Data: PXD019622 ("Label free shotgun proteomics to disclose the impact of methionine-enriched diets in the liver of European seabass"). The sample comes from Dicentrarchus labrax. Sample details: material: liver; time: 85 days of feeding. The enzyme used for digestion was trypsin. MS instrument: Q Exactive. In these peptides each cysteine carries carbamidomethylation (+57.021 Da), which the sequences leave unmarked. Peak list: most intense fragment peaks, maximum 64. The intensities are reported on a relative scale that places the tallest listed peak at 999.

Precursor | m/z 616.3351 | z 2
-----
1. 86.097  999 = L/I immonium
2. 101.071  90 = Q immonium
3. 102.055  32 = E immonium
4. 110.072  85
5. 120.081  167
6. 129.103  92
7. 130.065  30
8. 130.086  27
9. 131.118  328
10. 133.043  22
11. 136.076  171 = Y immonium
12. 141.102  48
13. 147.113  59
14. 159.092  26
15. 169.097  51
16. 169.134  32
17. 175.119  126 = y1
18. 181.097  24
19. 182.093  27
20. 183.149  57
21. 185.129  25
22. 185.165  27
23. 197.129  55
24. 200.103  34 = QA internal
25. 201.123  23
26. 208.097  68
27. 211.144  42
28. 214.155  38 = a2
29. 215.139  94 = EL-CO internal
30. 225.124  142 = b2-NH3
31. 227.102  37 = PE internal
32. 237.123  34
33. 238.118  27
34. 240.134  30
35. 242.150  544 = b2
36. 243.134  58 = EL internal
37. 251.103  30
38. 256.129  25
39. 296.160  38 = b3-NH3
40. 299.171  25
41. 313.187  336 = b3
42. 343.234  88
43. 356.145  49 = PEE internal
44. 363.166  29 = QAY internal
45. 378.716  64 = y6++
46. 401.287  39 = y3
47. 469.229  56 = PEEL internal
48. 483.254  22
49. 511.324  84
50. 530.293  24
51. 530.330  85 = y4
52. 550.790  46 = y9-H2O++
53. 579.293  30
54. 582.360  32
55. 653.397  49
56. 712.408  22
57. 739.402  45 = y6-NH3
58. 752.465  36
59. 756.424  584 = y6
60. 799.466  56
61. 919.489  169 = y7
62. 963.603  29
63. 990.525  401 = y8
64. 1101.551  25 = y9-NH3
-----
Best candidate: LQAYPEELIR (prob. 99%)
PTMs: none
Formula: C56H90N14O17
Precursor error: -4.2 ppm
Share of listed intensity explained: 69%
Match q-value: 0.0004
From protein: Cullin-9 (LOC127361208, A0A8P4KH06)
Protein positions: 67-76
Protein's organism: Dicentrarchus labrax
Order taken from the database: L1-Q2, P5-E6